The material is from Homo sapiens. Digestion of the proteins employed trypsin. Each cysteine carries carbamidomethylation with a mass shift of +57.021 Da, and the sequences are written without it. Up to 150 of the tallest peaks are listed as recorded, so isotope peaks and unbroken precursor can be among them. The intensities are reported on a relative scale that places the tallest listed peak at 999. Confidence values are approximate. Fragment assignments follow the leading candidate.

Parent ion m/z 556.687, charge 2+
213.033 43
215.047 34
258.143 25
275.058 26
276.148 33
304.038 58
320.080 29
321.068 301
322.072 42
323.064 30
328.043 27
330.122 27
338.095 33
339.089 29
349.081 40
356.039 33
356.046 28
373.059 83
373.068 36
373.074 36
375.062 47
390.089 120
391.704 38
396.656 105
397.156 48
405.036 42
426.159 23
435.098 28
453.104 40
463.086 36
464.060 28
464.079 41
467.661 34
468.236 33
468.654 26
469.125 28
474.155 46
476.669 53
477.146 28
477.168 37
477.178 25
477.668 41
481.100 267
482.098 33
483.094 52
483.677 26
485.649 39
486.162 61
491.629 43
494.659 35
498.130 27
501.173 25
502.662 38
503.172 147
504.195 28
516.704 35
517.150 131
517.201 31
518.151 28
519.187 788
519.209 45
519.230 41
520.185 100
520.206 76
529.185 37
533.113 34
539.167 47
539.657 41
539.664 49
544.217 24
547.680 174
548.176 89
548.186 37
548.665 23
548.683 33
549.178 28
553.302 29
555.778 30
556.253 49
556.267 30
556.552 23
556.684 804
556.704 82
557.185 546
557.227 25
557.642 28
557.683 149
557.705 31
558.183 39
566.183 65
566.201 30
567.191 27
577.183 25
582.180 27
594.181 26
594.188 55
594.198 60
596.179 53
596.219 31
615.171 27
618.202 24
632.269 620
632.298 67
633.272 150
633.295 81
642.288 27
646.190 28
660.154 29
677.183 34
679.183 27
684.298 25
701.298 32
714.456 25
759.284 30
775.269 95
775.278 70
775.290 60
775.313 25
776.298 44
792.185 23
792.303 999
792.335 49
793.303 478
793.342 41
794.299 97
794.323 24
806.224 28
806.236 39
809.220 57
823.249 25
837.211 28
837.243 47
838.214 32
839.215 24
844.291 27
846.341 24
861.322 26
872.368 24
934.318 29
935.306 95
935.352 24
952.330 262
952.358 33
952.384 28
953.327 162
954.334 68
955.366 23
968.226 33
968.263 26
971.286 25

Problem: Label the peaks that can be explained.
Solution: 519.187 (y3), 632.269 (y4), 792.303 (y5), 396.656 (y5 2+), 952.330 (y6), 476.669 (y6 2+), 321.068 (b2), 481.100 (b3), 594.181 (b4), 837.211 (b5), 258.143 (y2-H2O), 501.173 (y3-H2O), 775.269 (y5-NH3), 934.318 (y6-H2O), 935.306 (y6-NH3), 467.661 (y6-H2O 2+), 463.086 (b3-H2O), 453.104 (a3), 809.220 (a5), 547.680 (precursor-H2O 2+), 556.684 (precursor 2+), 486.162 (internal IY(ph)E), 517.150 (internal CIY(ph)), 646.190 (internal CIY(ph)E), 677.183 (internal CCIY(ph)), 322.072 (b2 13C), 397.156 (y5 2+ 13C), 477.168 (y6 2+ 13C), 477.668 (y6 2+ 13C2), 518.151 (internal CIY(ph) 13C), 548.186 (precursor-H2O 2+ 13C), 548.683 (precursor-H2O 2+ 13C2), 557.185 (precursor 2+ 13C), 557.683 (precursor 2+ 13C2), 558.183 (precursor 2+ 13C3), 633.272 (y4 13C), 793.303 (y5 13C), 794.299 (y5 13C2), 953.327 (y6 13C), 954.334 (y6 13C2)

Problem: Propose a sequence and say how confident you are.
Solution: CCCIY(ph)EK
Assignment confidence: confident

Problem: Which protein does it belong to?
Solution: E3 ubiquitin-protein ligase PPP1R11 (PPP1R11, O60927), residues 60 to 66.